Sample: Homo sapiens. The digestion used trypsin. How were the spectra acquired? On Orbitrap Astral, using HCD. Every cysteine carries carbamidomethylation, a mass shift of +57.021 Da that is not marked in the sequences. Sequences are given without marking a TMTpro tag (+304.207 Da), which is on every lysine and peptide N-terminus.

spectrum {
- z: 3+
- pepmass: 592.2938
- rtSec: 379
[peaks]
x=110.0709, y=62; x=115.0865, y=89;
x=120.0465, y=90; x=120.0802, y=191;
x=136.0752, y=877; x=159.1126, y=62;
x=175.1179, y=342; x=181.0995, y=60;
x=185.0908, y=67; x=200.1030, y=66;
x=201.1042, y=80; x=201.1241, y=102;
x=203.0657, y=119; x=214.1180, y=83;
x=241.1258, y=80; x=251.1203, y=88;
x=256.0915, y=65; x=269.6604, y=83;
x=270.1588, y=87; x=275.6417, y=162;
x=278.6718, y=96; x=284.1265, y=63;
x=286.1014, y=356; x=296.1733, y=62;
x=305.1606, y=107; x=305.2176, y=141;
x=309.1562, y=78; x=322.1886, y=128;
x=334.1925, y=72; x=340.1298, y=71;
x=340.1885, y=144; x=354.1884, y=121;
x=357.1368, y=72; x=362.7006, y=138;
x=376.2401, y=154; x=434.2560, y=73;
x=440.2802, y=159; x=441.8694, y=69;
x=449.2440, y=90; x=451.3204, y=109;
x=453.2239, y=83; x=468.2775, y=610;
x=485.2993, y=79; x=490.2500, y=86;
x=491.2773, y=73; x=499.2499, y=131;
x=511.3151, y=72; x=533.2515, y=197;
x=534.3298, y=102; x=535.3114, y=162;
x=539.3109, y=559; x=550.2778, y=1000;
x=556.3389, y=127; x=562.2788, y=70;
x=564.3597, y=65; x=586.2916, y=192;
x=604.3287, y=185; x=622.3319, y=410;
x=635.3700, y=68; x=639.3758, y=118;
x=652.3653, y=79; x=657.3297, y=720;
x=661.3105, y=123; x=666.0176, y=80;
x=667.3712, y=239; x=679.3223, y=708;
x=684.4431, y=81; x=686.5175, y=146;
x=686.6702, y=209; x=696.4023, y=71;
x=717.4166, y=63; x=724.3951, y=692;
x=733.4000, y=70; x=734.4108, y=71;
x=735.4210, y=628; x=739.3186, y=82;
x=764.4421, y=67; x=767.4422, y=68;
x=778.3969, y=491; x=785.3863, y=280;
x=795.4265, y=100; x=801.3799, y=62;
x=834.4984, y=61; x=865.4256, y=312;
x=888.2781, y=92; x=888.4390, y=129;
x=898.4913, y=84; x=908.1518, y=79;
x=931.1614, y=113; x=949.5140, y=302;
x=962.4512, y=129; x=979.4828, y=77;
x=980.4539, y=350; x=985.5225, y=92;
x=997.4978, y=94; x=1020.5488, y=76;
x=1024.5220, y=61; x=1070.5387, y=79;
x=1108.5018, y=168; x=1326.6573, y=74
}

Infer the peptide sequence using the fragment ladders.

The precursor m/z of 592.2938 at charge 3+ translates to a neutral mass of 1773.860 Da.

Starting from water plus a proton (19.018), the y series reads from the C-terminus:
y1 175.1179: +156.1001 = R
y2 322.1886: +147.0707 = F
y3 453.2239: +131.0353 = M
y4 550.2778: +97.0539 = P
y5 679.3223: +129.0445 = E
y6 778.3969: +99.0746 = V
y7 865.4256: +87.0287 = S
y8 980.4539: +115.0283 = D
y(n) 1108.5018: +128.0479 = possibly Q, or A + G
Delta mass, final y ion to intact peptide (MH+): 666.37 = a gap, left open

Reading the b ions from the N-terminus, with a proton (1.007) as the start:
b1 468.2775: +467.2702 = Y with the terminal +304.21
b2 539.3109: +71.0334 = A
b3 667.3712: +128.0603 = Q
b4 724.3951: +57.0239 = G
b5 795.4265: +71.0314 = A
b7 997.4978: +202.0713 = possibly A + M, or D + S

YAQGADSVEPMFR is the matched peptide, and its calculated mass is 1773.868 Da.

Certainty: very high, 99%
Explained peaks:
| m/z | ion |
|---|---|
| 120.0802 | F immonium |
| 136.0752 | Y immonium |
| 175.1179 | y1+ |
| 200.1030 | int(AQ) |
| 203.0657 | int(DS) |
| 275.6417 | y4++ |
| 305.1606 | y2-NH3+ |
| 322.1886 | y2+ |
| 440.2802 | a1+ |
| 453.2239 | y3+ |
| 468.2775 | b1+ |
| 511.3151 | a2+ |
| 533.2515 | y4-NH3+ |
| 539.3109 | b2+ |
| 550.2778 | y4+ |
| 586.2916 | p-H2O+++ |
| 639.3758 | a3+ |
| 661.3105 | y5-H2O+ |
| 667.3712 | b3+ |
| 679.3223 | y5+ |
| 696.4023 | a4+ |
| 724.3951 | b4+ |
| 778.3969 | y6+ |
| 795.4265 | b5+ |
| 865.4256 | y7+ |
| 962.4512 | y8-H2O+ |
| 979.4828 | b7-H2O+ |
| 980.4539 | y8+ |
| 997.4978 | b7+ |
| 1108.5018 | y10+ |